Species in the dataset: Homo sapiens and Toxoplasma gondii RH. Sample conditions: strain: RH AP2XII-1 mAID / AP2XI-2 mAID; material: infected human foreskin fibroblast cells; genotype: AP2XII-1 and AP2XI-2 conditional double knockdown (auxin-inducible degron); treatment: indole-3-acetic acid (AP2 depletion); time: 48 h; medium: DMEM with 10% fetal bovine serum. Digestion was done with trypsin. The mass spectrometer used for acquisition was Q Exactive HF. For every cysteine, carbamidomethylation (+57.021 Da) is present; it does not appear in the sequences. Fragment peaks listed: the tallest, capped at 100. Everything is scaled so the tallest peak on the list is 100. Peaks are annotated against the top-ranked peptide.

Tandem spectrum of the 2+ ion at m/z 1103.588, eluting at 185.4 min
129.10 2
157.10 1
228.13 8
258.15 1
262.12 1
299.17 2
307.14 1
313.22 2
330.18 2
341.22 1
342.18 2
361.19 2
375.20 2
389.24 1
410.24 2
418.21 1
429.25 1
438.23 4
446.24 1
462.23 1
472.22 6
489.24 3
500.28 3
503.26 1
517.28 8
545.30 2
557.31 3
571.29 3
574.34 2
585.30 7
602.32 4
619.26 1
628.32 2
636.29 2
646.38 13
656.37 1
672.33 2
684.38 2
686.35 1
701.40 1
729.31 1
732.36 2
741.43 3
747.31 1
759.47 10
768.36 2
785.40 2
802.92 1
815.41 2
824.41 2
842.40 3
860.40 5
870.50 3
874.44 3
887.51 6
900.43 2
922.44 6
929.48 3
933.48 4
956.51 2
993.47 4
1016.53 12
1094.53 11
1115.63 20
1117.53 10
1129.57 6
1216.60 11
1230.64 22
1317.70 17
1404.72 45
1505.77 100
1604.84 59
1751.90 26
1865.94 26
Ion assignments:
- 129.10: a2
- 157.10: b2
- 228.13: b3
- 258.15: y2-H2O
- 262.12: internal NF
- 299.17: internal AIN
- 313.22: a4
- 341.22: b4
- 361.19: internal NFV
- 375.20: internal INF
- 389.24: y3
- 438.23: b5-NH3
- 446.24: internal AINF
- 462.23: internal NFVT
- 500.28: y4-H2O
- 574.34: a6
- 585.30: b6-NH3
- 602.32: b6
- 646.38: y5
- 684.38: b7-NH3
- 701.40: b7
- 759.47: y6
- 785.40: b8-NH3
- 802.92: y14²⁺
- 870.50: y7-NH3
- 887.51: y7
- 933.48: y16²⁺
- 1016.53: y18-H2O²⁺
- 1115.63: y9
- 1230.64: y10
- 1317.70: y11
- 1404.72: y12
- 1505.77: y13
- 1604.84: y14
- 1751.90: y15
- 1865.94: y16
Assignment: GVAINFVTSSDVEQLKEIEK 0.99
Formula: C97H160N24O34
Share of listed intensity explained: 78%
Backbone bonds with an ion: 14 of 19
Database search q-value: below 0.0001
Protein match: RNA helicase (BN1205_001330, A0A0F7VFL4)
Residues: 376-395
Species: Toxoplasma gondii